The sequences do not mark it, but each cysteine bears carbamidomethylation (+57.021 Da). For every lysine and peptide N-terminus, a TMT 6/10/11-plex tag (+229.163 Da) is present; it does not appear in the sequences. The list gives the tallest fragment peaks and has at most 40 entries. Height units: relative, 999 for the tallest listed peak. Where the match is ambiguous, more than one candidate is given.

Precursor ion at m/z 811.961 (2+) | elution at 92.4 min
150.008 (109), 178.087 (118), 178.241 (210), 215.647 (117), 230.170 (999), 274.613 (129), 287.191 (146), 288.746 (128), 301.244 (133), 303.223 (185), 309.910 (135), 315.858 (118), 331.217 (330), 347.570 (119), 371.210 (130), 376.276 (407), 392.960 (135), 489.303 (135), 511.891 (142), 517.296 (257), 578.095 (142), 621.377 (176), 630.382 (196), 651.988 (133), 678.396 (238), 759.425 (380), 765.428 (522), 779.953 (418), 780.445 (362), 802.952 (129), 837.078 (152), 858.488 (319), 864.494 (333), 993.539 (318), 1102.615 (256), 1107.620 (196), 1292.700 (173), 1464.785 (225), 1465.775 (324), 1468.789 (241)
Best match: TWIEVSGSSAK
ID confidence: 99%
Mods: only the fixed ones
Chemical formula: C67[13C]8H121N15[15N]2O22
Cleavages seen: 8 of 10
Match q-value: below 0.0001
Measured neutral mass: 1621.907 Da
Residues the ladder does not order: S8-A10
What each peak is:
376.276 → y1
621.377 → y4
678.396 → y5
765.428 → y6
864.494 → y7
993.539 → y8
1292.700 → y10
331.217 → b1
517.296 → b2
630.382 → b3
759.425 → b4
858.488 → b5
303.223 → a1
489.303 → a2
802.952 → p-H2O++
230.170 → intact tag

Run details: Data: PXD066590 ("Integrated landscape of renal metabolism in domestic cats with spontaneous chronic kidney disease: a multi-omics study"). The sample was obtained from Felis catus. Tissue bead-beaten in RIPA, spiked with beta-lactoglobulin, reduced, alkylated, acetone precipitated, trypsin/Lys-C digested, TMT 6-plex labelled, pooled, RP and SCX cleaned; nanoLC-MS/MS on Orbitrap Fusion Lumos, three injections per TMT set. The sample: material: kidney cortex. Digest: trypsin. The mass spectrometer used for acquisition was Orbitrap Fusion Lumos.